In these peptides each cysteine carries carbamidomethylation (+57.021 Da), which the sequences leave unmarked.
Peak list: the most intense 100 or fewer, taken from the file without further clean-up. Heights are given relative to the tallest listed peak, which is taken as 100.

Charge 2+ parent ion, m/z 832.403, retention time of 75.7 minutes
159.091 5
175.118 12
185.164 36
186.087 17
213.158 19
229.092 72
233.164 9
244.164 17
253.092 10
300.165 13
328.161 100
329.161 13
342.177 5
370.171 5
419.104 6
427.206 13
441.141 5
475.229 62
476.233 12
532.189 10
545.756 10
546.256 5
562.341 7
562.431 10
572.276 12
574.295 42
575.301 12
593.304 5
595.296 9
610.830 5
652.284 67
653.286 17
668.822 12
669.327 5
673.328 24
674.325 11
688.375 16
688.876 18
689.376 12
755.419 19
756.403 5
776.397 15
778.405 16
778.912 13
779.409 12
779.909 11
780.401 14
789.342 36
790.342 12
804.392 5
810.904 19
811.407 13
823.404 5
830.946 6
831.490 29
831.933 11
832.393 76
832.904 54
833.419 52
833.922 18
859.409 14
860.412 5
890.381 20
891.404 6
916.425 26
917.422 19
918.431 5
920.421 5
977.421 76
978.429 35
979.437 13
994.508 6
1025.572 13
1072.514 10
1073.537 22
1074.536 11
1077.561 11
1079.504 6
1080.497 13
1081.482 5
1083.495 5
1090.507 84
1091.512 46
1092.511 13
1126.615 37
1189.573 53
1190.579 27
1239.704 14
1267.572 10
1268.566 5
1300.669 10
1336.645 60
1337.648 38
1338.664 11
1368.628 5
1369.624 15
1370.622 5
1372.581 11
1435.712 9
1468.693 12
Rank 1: [+43.0058]-GQVFVLSTHPYGCR
Confidence in the match: confident, 99%
Also possible: n/a
Modified residues: carbamylation on the N-terminus
Chemical formula: C73H110N22O21S
Monoisotopic mass: 1662.7937 Da
Intensity explained: 52%
Backbone bonds with an ion: 8 of 13
Source protein: Pumilio homolog 2 (PUM2, Q8TB72)
Measured neutral mass: 1662.791 Da
Stretches of unproven order: G1-Q2, S7-T8, P10-C13
Marked peaks: 328.161 b3+; 1090.507 y9+; 977.421 y8+; 229.092 b2+; 652.284 y5+; 475.229 b4+; 1336.645 y11+; 1189.573 y10+; 1091.512 y9+ isotope; 574.295 b5+; 1337.648 y11+ isotope; 789.342 y6+; 185.164 VL-CO internal; 978.429 y8+ isotope; 1190.579 y10+ isotope; 213.158 VL internal; 653.286 y5+ isotope; 979.437 y8+ 2nd isotope; 1092.511 y9+ 2nd isotope; 300.165 a3+; 329.161 b3+ isotope; 668.822 y11++; 175.118 y1+; 476.233 b4+ isotope; 790.342 y6+ isotope; 575.301 b5+ isotope; 545.756 y9++; 595.296 y10++; 1435.712 y12+; 994.508 b9-H2O+; 669.327 y11++ isotope; 756.403 b7-H2O+; 546.256 y9++ isotope

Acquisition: The biological material was derived from Homo sapiens. Experimental condition: strain: NB4; material: cells; medium: RPMI-1640; method: label-free nanoLC-MS/MS, Q Exactive, Top10 HCD. Digested with trypsin. Fragmentation method: HCD.